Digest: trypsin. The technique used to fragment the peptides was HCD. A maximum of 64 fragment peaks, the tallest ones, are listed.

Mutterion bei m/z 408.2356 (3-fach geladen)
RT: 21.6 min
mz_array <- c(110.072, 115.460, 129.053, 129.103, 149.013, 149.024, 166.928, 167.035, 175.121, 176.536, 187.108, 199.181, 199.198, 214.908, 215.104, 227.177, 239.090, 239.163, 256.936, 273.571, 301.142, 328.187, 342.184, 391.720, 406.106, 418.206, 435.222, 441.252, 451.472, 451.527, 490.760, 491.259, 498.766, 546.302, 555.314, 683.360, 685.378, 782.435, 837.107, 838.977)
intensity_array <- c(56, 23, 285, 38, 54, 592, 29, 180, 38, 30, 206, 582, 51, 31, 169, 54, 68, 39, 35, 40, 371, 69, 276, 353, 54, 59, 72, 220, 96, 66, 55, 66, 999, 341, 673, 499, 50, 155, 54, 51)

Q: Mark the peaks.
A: 546.302 (y(4)), 683.360 (y(5)), 342.184 (y(5)(2+)), 782.435 (y(6)), 391.720 (y(6)(2+)), 441.252 (y(7)(2+)), 498.766 (y(8)(2+)), 555.314 (y(9)(2+)), 227.177 (b(2)), 129.103 (y(1)-H2O), 199.181 (a(2)), 187.108 (int(DV-CO)), 215.104 (int(DV)), 328.187 (int(LDV)), 110.072 (H immonium)

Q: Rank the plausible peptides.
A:
1. LLDVVHNERK: 0.99

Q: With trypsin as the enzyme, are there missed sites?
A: Missed after R9; count 1.

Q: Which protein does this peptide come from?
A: Cyclin-dependent kinase 3 (CDK3, Q00526), residues 66 to 75.

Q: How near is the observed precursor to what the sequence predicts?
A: Calculation gives m/z 408.2349, hence an error of +1.6 ppm.